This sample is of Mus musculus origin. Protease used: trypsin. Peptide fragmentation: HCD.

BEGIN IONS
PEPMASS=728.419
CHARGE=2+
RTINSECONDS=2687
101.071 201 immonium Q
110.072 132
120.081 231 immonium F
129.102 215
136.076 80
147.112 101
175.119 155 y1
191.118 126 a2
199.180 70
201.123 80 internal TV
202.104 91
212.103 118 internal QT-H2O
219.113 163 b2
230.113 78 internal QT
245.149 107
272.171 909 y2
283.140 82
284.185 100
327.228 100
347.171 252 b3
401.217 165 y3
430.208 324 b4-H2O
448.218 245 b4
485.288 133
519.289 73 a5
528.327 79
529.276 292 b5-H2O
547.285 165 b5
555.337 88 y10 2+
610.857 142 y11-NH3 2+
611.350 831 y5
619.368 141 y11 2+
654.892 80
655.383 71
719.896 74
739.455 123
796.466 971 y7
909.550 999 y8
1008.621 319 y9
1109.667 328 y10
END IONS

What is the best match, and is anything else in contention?
* FAQTVIGKPIEPR (99%)

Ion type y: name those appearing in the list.
y1, y2, y3, y5, y7, y8, y9, y10 and y11.

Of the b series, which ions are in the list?
b2, b3, b4 and b5.

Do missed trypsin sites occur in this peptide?
None were missed.